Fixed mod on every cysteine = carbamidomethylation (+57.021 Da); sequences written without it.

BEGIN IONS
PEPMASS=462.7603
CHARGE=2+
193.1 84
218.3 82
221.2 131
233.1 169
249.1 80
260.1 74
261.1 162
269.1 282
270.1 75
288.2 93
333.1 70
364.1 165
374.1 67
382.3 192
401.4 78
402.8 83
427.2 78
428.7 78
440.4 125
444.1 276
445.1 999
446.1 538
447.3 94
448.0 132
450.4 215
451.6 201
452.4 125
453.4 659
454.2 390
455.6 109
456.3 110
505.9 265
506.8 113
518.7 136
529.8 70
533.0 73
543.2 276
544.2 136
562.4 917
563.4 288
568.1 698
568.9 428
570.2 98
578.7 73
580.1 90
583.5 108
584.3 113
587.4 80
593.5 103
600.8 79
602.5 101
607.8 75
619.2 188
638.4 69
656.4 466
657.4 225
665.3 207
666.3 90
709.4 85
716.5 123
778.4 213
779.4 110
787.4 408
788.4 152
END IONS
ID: HMIPWLK
Assignment confidence: 0.99
Modified residues: none | Calculated monoisotopic mass: 923.5051 Da | Mass error: +1.0 ppm | Neutral mass: 923.506 Da | Order not shown by the fragments: P4-W5
Peaks accounted for: precursor-H2O++ = 453.4 | y5+ = 656.4 | y6+ = 787.4 | b2+ = 269.1 | y4+ = 543.2 | y5+ isotope = 657.4 | b6+ = 778.4 | b5+ = 665.3 | b3+ = 382.3 | b3-H2O+ = 364.1 | y6+ isotope = 788.4 | b6+ isotope = 779.4 | b5+ isotope = 666.3 | y2+ = 260.1 | b5++ = 333.1 | y5-H2O+ = 638.4

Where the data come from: The sample was prepared from Ceratopteris richardii. Conditions of this sample: run type: fraction series; material: frond extract; extract: native extract, size exclusion chromatography. Digestion of the proteins employed trypsin. The experiment used Orbitrap Fusion as its mass spectrometer. Fragment masses are of low resolution, good to about 0.5 m/z.